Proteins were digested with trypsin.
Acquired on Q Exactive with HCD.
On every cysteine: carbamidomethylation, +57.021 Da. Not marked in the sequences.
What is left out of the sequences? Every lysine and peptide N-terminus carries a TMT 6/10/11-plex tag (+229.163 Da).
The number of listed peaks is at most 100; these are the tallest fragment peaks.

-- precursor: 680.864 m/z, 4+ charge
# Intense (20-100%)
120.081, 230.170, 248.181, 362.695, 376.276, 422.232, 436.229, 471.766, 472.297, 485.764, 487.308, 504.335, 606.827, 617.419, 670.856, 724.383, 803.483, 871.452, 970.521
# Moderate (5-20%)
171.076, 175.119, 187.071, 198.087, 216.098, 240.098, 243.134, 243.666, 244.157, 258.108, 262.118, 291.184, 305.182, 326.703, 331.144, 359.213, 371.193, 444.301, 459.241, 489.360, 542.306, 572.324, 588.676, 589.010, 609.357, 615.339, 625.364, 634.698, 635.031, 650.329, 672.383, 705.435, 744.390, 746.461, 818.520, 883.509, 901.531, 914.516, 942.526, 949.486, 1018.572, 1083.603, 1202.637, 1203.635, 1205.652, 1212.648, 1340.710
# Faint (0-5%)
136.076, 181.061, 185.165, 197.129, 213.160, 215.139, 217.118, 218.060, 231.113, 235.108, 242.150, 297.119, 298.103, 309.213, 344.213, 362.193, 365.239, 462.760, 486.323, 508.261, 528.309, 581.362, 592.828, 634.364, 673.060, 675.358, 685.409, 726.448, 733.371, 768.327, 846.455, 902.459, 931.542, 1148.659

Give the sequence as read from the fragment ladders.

The neutral mass is 2719.427 Da for the 4+ precursor at m/z 680.864.

y series, read from the C-terminus, beginning at water plus a proton (19.018):
y1 376.276: +357.258 = K(+229.16)
y2 504.335: +128.059 = Q
y3 617.419: +113.084 = L/I
y4 746.461: +129.042 = E
y5 803.483: +57.022 = G
y6 931.542: +128.059 = Q
y7 1018.572: +87.030 = S
Difference between MH+ and the last y ion: 1701.86 = an unresolved gap

Beginning at a proton (1.007), read the b ions from the N-terminus:
b1 359.213: +358.206 = E with the terminal +229.16
b2 472.297: +113.084 = L/I
b3 609.357: +137.060 = H
b4 724.383: +115.026 = D
b5 871.452: +147.069 = F
b6 970.521: +99.069 = V
b7 1083.603: +113.082 = L/I
b8 1212.648: +129.045 = E
b9 1340.710: +128.062 = Q

Joining the ladders at b 1340.710 and y 1018.572: 362.16 = an unresolved gap

Combined: ELHDFVLEQ<362.16>SQGELQK. These steps give only the mass of each gap. I and L are not distinguished.

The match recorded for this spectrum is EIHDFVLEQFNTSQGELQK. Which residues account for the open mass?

362.16 Da is FNT, whose residues add up to 362.159.
Total: 2719.422 Da calculated, 2719.427 Da from the precursor.

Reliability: 0.99
Peak annotations:
imm. F: 120.081
int(VL-CO): 185.165
int(GE): 187.071
int(NT-H2O): 198.087
int(VL): 213.160
int(LE-CO): 215.139
int(NT): 216.098
tag ion: 230.170
int(EQ-H2O): 240.098
int(LQ): 242.150
int(LE): 243.134
y(2)-NH3(2+): 244.157
int(EQ): 258.108
int(FN): 262.118
b(3)(2+): 305.182
y(3)(2+): 309.213
b(1): 359.213
b(4)(2+): 362.695
int(LEQ): 371.193
y(1): 376.276
b(5)(2+): 436.229
a(2): 444.301
b(2): 472.297
b(6)(2+): 485.764
y(2)-H2O: 486.323
y(2)-NH3: 487.308
y(2): 504.335
b(7)(2+): 542.306
a(3): 581.362
b(8)(2+): 606.827
b(3): 609.357
y(3): 617.419
b(9)(2+): 670.856
b(4): 724.383
b(10)(2+): 744.390
y(4): 746.461
y(5): 803.483
b(5): 871.452
y(6)-NH3: 914.516
y(6): 931.542
a(6): 942.526
b(6): 970.521
y(7): 1018.572
b(7): 1083.603
b(8): 1212.648
b(9): 1340.710